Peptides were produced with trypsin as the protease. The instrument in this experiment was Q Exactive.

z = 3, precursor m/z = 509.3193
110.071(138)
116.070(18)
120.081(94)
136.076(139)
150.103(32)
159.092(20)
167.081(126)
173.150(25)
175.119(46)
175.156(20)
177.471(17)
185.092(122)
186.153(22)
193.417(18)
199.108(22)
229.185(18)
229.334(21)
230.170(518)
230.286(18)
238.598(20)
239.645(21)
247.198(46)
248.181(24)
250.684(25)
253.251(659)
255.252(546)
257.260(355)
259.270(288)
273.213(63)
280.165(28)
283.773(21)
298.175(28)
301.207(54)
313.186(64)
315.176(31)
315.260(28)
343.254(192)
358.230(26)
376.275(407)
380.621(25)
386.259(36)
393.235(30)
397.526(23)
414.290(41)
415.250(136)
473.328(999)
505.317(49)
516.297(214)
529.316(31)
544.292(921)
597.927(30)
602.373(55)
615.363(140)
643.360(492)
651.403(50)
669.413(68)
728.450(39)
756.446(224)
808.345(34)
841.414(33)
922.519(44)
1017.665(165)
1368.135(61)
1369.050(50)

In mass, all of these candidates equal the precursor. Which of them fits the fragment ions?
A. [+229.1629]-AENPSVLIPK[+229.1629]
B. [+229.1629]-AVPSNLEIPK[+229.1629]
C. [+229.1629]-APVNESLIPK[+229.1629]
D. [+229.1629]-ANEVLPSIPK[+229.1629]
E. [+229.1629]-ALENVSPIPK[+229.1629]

D fits best. Matched b and y ions stand at 4 for A, 4 for B, 3 for C, 7 for D and 5 for E.

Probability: 0.99
Fragment assignments:
| m/z | ion |
|---|---|
| 167.081 | int. PS-H2O |
| 185.092 | int. PS |
| 230.170 | intact tag |
| 273.213 | a1+ |
| 280.165 | int. LPS-H2O |
| 298.175 | int. LPS |
| 301.207 | b1+ |
| 376.275 | y1+ |
| 415.250 | b2+ |
| 473.328 | y2+ |
| 516.297 | a3+ |
| 544.292 | b3+ |
| 615.363 | a4+ |
| 643.360 | b4+ |
| 728.450 | a5+ |
| 756.446 | b5+ |
| 922.519 | b7-H2O+ |